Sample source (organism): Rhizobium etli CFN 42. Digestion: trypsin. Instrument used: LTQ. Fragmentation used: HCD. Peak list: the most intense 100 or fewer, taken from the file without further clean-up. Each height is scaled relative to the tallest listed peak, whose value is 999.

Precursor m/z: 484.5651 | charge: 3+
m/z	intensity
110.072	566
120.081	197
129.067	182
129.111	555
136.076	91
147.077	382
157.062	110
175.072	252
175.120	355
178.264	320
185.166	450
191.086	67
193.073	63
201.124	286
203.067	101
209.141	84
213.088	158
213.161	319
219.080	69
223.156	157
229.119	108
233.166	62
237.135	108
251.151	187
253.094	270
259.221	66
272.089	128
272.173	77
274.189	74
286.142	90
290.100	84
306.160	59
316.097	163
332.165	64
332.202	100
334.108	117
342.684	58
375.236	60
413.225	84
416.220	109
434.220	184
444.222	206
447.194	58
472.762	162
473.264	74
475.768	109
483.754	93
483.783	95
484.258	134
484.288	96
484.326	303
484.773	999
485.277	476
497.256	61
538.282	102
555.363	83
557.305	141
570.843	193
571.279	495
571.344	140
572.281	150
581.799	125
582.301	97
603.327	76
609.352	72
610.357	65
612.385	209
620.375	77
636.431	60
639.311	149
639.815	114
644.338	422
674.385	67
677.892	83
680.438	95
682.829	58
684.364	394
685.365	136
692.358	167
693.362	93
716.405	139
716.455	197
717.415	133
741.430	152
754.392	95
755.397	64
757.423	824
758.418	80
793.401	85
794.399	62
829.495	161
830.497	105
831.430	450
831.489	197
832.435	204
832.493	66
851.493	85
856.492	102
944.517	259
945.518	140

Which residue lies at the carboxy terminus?
That is arginine (R).

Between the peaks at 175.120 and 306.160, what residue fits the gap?
Between the peaks lies a gap of 131.040, matching methionine (M), for which the residue mass is 131.040.

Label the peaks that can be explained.
175.120 is y(1) +R; 306.160 is y(2) +M; 434.220 is y(3) +Q; 571.279 is y(4) +H; 286.142 is y(4)²⁺; 684.364 is y(5) +L; 342.684 is y(5)²⁺; 831.430 is y(6) +F; 416.220 is y(6)²⁺; 944.517 is y(7) +L; 472.762 is y(7)²⁺; 538.282 is y(8)²⁺ +M; 581.799 is y(9)²⁺ +S; 639.311 is y(10)²⁺ +D; 682.829 is y(11)²⁺ +S; 175.072 is b(2) +SS; 290.100 is b(3) +D; 157.062 is b(2)-H2O; 272.089 is b(3)-H2O; 147.077 is a(2); 316.097 is internal DSM-H2O; 332.165 is internal SML; 334.108 is internal DSM; 447.194 is internal DSML; 110.072 is imm H; 120.081 is imm F; 473.264 is y(7)²⁺ 13C; 572.281 is y(4) 13C; 582.301 is y(9)²⁺ 13C; 639.815 is y(10)²⁺ 13C; 685.365 is y(5) 13C; 832.435 is y(6) 13C; 945.518 is y(7) 13C

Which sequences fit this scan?
SSDSMLFLHQMR
Assignment confidence: 99%
Could also be: none close

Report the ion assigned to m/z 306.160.
You are looking at y(2) at m/z 306.160, which corresponds to the last 2 residues (MR), charge 1+.

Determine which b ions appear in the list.
b2 and b3.

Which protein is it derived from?
Hypothetical conserved protein (RHE_CH01493, Q2KA40), residues 120 to 131.

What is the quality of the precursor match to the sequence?
A theoretical m/z of 484.5638 puts the error at +2.6 ppm.